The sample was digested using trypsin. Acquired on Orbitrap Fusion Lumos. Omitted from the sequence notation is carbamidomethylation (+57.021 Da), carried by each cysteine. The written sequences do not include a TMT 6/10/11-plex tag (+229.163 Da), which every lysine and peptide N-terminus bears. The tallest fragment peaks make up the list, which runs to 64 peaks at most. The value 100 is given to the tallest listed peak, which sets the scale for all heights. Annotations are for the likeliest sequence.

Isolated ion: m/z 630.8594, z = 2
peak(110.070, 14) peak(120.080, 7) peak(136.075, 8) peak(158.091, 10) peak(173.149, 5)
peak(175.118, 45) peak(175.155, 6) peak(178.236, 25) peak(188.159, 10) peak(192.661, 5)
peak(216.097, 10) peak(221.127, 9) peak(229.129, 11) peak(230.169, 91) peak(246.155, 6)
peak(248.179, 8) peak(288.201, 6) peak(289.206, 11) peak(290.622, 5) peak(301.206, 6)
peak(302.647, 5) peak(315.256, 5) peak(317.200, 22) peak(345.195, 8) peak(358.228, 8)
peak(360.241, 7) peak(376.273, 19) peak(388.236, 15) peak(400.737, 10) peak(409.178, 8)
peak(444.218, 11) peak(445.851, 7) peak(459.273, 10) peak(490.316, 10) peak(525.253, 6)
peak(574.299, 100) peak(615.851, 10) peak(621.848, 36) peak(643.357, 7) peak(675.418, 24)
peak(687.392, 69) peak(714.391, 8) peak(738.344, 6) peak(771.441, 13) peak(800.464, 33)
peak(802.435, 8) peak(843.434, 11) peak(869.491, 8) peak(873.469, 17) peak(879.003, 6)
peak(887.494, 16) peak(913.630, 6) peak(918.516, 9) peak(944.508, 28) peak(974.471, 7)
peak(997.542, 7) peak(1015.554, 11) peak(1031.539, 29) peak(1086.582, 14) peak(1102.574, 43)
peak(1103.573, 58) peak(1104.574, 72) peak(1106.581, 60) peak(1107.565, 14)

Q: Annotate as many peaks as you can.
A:
175.118: y1 +R
246.155: y2 +A
802.435: y7
873.469: y8 +A
944.508: y9 +A
317.200: b1 +S
388.236: b2 +A
459.273: b3 +A
574.299: b4 +D
800.464: b6 +II
887.494: b7 +S
1015.554: b8 +Q
1086.582: b9 +A
158.091: y1-NH3
229.129: y2-NH3
444.218: y4-NH3
869.491: b7-H2O
997.542: b8-H2O
289.206: a1
360.241: a2
621.848: prec-H2O(2+)
216.097: internal SQ
230.169: cleaved tag

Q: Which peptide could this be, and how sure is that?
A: SAADIISQAR [very strong, 99%]